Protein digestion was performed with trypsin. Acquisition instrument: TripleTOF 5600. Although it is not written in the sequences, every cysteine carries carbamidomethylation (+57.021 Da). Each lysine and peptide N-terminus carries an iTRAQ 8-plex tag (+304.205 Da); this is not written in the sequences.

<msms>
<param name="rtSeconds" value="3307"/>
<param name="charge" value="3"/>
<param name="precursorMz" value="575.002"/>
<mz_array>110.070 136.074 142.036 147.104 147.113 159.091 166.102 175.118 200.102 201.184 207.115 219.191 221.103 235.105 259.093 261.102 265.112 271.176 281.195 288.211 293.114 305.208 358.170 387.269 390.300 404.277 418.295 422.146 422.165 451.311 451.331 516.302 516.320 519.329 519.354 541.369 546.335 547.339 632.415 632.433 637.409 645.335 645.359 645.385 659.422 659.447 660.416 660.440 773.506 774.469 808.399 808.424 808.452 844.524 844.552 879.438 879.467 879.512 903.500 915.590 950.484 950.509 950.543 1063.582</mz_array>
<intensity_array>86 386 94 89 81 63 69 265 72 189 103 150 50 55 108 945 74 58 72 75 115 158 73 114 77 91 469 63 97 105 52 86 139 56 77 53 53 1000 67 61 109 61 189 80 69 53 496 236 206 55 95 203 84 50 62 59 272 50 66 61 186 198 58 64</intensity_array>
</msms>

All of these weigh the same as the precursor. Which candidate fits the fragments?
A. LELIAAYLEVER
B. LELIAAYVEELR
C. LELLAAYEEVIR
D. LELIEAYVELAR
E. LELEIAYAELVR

The answer is C.

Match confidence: very high
Assigned peaks: 175.118 y1, 387.269 y3, 516.320 y4, 645.359 y5, 808.424 y6, 879.467 y7, 950.484 y8, 1063.582 y9, 418.295 b1, 547.339 b2, 660.416 b3, 773.506 b4, 844.552 b5, 915.590 b6, 271.176 y2-NH3, 390.300 a1, 519.354 a2, 632.433 a3, 259.093 internal-EE, 293.114 internal-YE, 136.074 immonium Y